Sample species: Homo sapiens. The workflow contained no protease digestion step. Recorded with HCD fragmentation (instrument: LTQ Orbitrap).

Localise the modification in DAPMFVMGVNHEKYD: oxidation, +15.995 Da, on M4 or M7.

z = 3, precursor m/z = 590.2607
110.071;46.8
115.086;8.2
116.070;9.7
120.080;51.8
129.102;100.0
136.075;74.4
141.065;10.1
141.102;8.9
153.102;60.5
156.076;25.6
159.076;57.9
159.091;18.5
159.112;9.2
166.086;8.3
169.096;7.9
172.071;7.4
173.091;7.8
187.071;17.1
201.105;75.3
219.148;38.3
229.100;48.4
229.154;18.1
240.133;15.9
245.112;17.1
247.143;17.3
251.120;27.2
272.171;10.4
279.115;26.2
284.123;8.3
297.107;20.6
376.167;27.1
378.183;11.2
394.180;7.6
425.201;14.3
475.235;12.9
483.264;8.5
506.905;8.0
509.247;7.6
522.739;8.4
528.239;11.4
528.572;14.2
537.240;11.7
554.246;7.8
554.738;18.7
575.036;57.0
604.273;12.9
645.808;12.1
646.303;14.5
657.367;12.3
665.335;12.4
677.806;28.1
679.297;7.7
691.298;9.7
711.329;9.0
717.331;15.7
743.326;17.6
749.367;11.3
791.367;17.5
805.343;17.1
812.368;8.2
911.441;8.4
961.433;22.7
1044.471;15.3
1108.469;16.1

The residue carrying it is M7: DAPMFVM[Oxidation]GVNHEKYD. ion(s): y9^2 at 554.738, y11^2 at 677.806 and y9 at 1108.469 | fits: M7 | does not fit: M4.

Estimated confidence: 99%
Peak labels: 297.11 (y2); 425.20 (y3); 554.25 (y4); 691.30 (y5); 805.34 (y6); 961.43 (y8); 1108.47 (y9); 554.74 (y9^2); 604.27 (y10^2); 677.81 (y11^2); 743.33 (y12^2); 528.24 (y13^3); 187.07 (b2); 284.12 (b3); 1044.47 (y9-CH4SO); 522.74 (y9-CH4SO^2); 645.81 (y11-CH4SO^2); 711.33 (y12-CH4SO^2); 159.08 (a2); 376.17 (internal PMF); 378.18 (internal MFV); 394.18 (internal FVM[Oxidation]); 475.24 (internal PMFV); 509.25 (internal NHEK); 110.07 (immonium H); 120.08 (immonium F); 136.08 (immonium Y); 528.57 (y13^3 M+1)